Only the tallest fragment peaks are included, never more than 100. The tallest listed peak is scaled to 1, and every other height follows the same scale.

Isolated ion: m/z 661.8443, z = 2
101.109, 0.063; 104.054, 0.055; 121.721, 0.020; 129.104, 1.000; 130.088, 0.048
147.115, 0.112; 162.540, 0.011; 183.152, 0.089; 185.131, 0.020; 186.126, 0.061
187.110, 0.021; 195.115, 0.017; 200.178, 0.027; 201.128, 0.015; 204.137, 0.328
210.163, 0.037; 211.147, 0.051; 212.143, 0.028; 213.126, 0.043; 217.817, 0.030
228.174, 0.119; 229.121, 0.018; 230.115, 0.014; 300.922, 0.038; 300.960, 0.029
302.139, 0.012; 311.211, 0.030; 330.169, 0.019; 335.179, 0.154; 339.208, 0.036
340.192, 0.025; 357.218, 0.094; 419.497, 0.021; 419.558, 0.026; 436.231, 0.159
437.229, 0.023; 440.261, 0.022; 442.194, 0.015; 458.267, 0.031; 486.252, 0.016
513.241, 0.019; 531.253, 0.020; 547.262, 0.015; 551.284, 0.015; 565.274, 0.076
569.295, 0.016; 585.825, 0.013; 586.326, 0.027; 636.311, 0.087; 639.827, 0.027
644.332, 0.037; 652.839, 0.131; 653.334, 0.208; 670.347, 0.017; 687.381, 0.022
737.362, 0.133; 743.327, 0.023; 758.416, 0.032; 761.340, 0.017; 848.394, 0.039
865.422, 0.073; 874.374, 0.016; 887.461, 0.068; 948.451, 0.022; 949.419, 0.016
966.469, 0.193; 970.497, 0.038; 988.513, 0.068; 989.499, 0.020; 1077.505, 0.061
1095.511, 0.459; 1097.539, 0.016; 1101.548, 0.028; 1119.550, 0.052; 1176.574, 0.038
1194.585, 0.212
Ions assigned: 147.115 y1; 204.137 y2; 335.179 y3; 436.231 y4; 565.274 y5; 636.311 y6; 737.362 y7; 865.422 y8; 966.469 y9; 1095.511 y10; 1194.585 y11; 228.174 b2; 357.218 b3; 458.267 b4; 586.326 b5; 687.381 b6; 758.416 b7; 887.461 b8; 988.513 b9; 1119.550 b10; 1176.574 b11; 129.104 y1-H2O; 130.088 y1-NH3; 186.126 y2-H2O; 187.110 y2-NH3; 547.262 y5-H2O; 848.394 y8-NH3; 948.451 y9-H2O; 1077.505 y10-H2O; 210.163 b2-H2O; 211.147 b2-NH3; 339.208 b3-H2O; 340.192 b3-NH3; 440.261 b4-H2O; 569.295 b5-NH3; 670.347 b6-NH3; 970.497 b9-H2O; 1101.548 b10-H2O; 101.109 a1; 200.178 a2; 652.839 precursor-H2O++; 653.334 precursor-NH3++; 201.128 int. VE-CO; 229.121 int. VE; 230.115 int. TQ; 302.139 int. TAE; 330.169 int. VET; 104.054 imm M
Top hit: KVETQTAETMGK
Assignment confidence: 99%
Other contenders: n/a
Molecular formula: C54H95N15O21S
Matched intensity: 87%
Bond coverage: 11 of 11
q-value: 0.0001
From protein: Nucleoid-associated protein BTBSAS_60042 (yaaK, A0A1D2KFA5)
Protein positions: 84-95

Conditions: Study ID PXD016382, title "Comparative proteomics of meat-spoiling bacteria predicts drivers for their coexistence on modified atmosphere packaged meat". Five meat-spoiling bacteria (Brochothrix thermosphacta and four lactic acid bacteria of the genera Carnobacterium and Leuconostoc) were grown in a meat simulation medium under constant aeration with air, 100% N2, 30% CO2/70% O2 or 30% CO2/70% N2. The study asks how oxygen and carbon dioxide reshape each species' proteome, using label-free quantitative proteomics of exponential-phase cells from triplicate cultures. The sample was digested using trypsin. Instrument: Q Exactive HF-X (fragmentation by HCD).